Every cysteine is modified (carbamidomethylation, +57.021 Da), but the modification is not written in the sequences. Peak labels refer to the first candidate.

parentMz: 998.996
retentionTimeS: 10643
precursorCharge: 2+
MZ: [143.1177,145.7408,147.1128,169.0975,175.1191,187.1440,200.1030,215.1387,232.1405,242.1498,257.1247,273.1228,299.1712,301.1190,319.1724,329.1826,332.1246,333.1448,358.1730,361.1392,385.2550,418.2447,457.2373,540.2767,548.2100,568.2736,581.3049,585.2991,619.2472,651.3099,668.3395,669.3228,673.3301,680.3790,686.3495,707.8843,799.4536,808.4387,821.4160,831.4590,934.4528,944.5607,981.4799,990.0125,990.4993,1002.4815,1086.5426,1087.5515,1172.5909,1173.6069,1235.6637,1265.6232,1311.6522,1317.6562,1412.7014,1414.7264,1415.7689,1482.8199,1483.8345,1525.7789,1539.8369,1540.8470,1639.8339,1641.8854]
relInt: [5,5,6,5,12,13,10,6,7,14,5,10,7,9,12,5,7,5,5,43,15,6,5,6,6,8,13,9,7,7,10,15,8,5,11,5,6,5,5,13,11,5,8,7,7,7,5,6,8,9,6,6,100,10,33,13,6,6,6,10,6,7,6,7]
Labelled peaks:
175.1191: y1
232.1405: y2
319.1724: y3
418.2447: y4
581.3049: y5
680.3790: y6
808.4387: y7
1086.5426: y9
1311.6522: y11
1412.7014: y12
1525.7789: y13
1639.8339: y14
257.1247: b3
358.1730: b4
585.2991: b6
686.3495: b7
568.2736: b6-NH3
668.3395: b7-H2O
669.3228: b7-NH3
187.1440: int. LT-CO
215.1387: int. LT
329.1826: int. TNL
1087.5515: y9 13C
Top hit: AGQTNLTPQFMQVYVSGR, 0.99
Modified residues: none | Elemental formula: C87H137N25O27S | Backbone bonds with an ion: 13 of 17 | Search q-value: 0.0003 | Neutral mass: 1995.977 Da

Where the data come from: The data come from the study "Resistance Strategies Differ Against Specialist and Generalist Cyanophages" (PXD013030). Experimental condition: organism: Synechococcus; treatment: cyanophage infection. The digest was prepared with trypsin. MS2 spectra: HCD, acquired on Q Exactive.